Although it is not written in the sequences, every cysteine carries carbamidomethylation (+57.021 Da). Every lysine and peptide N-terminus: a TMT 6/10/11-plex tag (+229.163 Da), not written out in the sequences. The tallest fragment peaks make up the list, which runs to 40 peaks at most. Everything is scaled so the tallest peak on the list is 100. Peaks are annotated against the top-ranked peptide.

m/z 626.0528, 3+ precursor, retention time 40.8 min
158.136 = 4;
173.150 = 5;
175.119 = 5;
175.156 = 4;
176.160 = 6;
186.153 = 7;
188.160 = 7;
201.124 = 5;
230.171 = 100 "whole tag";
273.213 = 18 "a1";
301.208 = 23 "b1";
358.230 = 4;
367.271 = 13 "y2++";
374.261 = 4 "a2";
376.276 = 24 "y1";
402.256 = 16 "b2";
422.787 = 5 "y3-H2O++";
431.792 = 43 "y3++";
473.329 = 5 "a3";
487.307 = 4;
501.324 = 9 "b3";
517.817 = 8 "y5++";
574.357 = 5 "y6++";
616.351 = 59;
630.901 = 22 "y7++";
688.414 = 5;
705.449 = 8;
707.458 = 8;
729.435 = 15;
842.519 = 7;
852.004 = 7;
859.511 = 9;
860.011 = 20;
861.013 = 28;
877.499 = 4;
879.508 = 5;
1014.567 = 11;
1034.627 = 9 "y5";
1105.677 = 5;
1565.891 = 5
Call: ATVNLLGDEKK selected as M+1 85%; else ADSLLVWEKK 10%
Another sequence also explains some of the peaks.
PTMs: only the fixed ones
Formula: C75[13C]12H150N17[15N]3O24
Monoisotopic mass: 1874.1445 Da
Share of listed intensity explained: 55%
Observed mass: 1875.137 Da (M+1 peak)
Residues whose order the peaks leave open: G7-D8

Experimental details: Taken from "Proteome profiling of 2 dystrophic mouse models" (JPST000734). The sample comes from Mus musculus. The sample: strain: C57BL/6 background; material: tibialis anterior muscle; health: mixed: healthy and Duchenne muscular dystrophy models; time: 80 weeks of age; multiplexed genotypes: wild type, mdx, mdx52 (3 mice each); fraction: IEF fraction 57. Peptides were generated by digestion with trypsin. Data were collected with HCD fragmentation on Q Exactive.